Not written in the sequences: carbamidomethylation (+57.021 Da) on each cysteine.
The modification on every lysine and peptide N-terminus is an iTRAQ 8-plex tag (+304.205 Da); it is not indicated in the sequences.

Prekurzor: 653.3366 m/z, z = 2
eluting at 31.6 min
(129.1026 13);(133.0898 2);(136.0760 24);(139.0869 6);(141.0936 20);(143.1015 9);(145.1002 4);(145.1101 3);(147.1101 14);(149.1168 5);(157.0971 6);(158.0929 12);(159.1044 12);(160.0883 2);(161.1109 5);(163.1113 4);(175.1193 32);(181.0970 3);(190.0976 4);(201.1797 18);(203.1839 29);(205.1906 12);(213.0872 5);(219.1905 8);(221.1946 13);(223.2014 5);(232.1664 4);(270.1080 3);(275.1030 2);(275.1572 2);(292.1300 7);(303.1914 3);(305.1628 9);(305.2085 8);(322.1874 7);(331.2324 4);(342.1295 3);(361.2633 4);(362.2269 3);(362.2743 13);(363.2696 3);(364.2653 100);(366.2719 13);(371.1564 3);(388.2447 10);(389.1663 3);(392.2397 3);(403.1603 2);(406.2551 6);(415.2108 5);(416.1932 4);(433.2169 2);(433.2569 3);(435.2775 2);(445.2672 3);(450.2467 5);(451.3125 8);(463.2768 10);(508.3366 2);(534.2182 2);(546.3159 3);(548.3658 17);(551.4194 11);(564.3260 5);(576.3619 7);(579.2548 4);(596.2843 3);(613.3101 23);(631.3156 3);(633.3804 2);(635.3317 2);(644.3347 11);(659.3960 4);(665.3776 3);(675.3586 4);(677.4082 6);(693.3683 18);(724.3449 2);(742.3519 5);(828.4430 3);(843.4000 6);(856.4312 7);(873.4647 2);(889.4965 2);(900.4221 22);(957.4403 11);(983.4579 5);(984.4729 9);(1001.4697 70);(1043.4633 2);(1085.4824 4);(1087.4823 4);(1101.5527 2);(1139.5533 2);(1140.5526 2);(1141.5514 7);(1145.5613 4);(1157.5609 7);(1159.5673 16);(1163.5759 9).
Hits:
1. TGTEYQFR | almost certain, 99%
Molecular formula: C51[13C]7H88N15[15N]O18; Calculated monoisotopic mass: 1304.6668 Da; Matched intensity: 26%; Cleavages seen: 7 of 7; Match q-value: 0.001; Observed mass: 1304.659 Da; Order not shown by the fragments: none
Peak identities:
- 175.1193: y1
- 322.1874: y2
- 450.2467: y3
- 613.3101: y4
- 742.3519: y5
- 843.4000: y6
- 900.4221: y7
- 406.2551: b1
- 463.2768: b2
- 564.3260: b3
- 693.3683: b4
- 856.4312: b5
- 158.0929: y1-NH3
- 305.1628: y2-NH3
- 433.2169: y3-NH3
- 596.2843: y4-NH3
- 724.3449: y5-H2O
- 445.2672: b2-H2O
- 546.3159: b3-H2O
- 675.3586: b4-H2O
- 665.3776: a4
- 828.4430: a5
- 644.3347: precursor-H2O++
- 136.0760: imm Y

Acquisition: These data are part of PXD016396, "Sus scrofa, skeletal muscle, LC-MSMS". Organism of origin: Sus scrofa domesticus. Sample conditions: run type: fraction series; strain: Duroc x Landrace x Large White crossbred; material: longissimus dorsi skeletal muscle; multiplexed diets: control (1.31% lysine), lysine deficiency (0.83% lysine), lysine rescue, pooled reference; fraction: 12. The protease here was trypsin. Fragmentation by HCD; spectra measured on Orbitrap Fusion.